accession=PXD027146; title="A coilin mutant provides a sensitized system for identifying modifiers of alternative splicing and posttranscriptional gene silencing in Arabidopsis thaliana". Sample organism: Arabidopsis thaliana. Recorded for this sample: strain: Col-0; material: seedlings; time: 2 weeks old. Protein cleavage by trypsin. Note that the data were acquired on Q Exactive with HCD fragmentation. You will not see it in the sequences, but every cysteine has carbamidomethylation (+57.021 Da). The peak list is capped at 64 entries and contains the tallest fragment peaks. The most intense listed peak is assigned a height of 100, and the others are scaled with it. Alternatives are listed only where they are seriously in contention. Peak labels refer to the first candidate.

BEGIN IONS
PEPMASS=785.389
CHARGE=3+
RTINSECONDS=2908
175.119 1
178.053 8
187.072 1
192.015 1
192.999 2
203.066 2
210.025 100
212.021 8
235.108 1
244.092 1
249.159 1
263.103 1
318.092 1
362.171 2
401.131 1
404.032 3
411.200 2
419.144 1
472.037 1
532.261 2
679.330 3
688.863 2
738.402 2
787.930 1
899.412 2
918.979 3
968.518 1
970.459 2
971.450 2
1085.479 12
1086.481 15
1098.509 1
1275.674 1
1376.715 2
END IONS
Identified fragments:
| m/z | ion |
|---|---|
| 1275.67 | y12 |
| 1376.72 | y13 +T |
| 688.86 | y13^2 |
| 738.40 | y14^2 +V |
| 787.93 | y15^2 +V |
| 918.98 | y17^2 +DF |
| 968.52 | y18^2 +V |
| 203.07 | b2 +SD |
| 318.09 | b3 +D |
| 419.14 | b4 +T |
| 401.13 | b4-H2O |
Potential peptides:
1) SDDTVDFVVTGSWGDKAVKEAK | 90%
Modifications: none
Calculated monoisotopic mass: 2353.1438 Da
Intensity explained: 10%
Bonds covered: 8 of 21
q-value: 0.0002
Neutral mass: 2353.145 Da